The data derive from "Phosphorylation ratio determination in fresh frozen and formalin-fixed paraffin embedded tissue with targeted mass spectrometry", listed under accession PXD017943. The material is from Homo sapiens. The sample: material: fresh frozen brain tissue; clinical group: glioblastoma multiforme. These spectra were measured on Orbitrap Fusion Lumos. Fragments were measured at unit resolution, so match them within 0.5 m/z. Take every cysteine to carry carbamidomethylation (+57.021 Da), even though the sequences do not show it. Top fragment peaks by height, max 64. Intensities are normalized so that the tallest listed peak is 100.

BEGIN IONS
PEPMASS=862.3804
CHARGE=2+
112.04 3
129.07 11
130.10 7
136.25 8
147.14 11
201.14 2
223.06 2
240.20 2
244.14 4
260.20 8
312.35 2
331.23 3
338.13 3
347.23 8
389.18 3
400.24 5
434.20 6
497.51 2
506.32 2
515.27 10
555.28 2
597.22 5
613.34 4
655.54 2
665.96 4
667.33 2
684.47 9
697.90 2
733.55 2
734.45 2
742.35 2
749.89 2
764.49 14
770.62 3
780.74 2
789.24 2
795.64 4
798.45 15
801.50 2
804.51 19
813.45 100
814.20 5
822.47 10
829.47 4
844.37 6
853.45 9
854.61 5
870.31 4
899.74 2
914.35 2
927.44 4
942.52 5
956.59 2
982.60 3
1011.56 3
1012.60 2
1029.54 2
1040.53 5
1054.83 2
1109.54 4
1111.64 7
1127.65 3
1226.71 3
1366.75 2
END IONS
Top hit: RSSS(ph)DEQGLSYSSLK
Match confidence: fairly confident, 85%
Runners-up: RSS(ph)SDEQGLSYSSLK (doubtful, 10%)
The doubt is over which residue is modified.
Elemental formula: C67H111N20O31P; Calculated monoisotopic mass: 1722.7462 Da; Mass error: +0.0 ppm; Bonds covered: 13 of 14; Taxon: Homo sapiens; Measured neutral mass: 1722.746 Da; Order not shown by the fragments: R1-S2
Marked peaks under the best match: 813.45 (parent-H3PO4++) | 147.14 (y1) | 129.07 (a1 or y1-H2O) | 515.27 (b5-H3PO4) | 684.47 (y6) | 853.45 (parent-H2O++) | 136.25 (immonium Y) | 347.23 (y3) | 260.20 (y2) | 1111.64 (y10) | 434.20 (y4) | 942.52 (b9-H3PO4) | 400.24 (b4-H3PO4) | 1040.53 (b9) | 597.22 (y5) | 613.34 (b5) | 244.14 (b2) | 927.44 (b8) | 1109.54 (b10-H2O) | 870.31 (b7) | 829.47 (b8-H3PO4) | 1226.71 (y11) | 982.60 (y9) | 1127.65 (b10) | 331.23 (b3) | 1029.54 (b10-H3PO4) | 742.35 (b6) | 1366.75 (b13-H3PO4) | 667.33 (y6-NH3)